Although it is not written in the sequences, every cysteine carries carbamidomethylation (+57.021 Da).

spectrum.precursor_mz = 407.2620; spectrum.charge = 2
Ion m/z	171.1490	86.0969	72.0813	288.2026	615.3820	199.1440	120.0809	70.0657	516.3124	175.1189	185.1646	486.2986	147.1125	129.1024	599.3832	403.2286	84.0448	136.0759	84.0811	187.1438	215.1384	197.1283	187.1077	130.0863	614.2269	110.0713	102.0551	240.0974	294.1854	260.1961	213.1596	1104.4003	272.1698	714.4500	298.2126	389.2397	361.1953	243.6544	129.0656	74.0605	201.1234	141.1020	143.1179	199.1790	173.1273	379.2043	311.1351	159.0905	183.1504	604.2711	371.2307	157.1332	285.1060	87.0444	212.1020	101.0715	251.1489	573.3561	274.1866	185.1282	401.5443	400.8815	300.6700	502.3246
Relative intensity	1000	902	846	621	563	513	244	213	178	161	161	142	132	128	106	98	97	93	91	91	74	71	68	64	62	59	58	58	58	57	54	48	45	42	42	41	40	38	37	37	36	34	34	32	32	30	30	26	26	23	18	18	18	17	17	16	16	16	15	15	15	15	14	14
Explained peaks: 72.0813 -> immonium V | 86.0969 -> immonium L/I | 171.1490 -> a2 | 175.1189 -> y1 | 185.1646 -> internal VL-28 | 199.1440 -> b2 | 213.1596 -> internal VL | 288.2026 -> y2 | 298.2126 -> b3 | 403.2286 -> y3 | 516.3124 -> y4 | 615.3820 -> y5 | 714.4500 -> y6
ID: VVVLDIR
Estimated confidence: 0.90
Close rivals: VVVIDLR [0.05]
I/L variants: identical fragment masses.
Modifications: none; Elemental formula: C37H68N10O10; Calculated monoisotopic mass: 812.5120 Da; Intensity explained: 65%; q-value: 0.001; Measured neutral mass: 812.509 Da

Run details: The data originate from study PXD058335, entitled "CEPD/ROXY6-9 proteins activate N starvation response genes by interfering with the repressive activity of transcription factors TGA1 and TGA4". The sample was taken from Arabidopsis thaliana. Conditions of this sample: strain: Col-0; material: root; treatment: biotin 150 µM, 1 h; extract: streptavidin pull-down of biotinylated proteins. Enzymatic digestion was performed using trypsin. The instrument in this experiment was Q Exactive HF. Peaks come from MaxQuant's processed lists, in which most multiply charged fragments are given as 1+.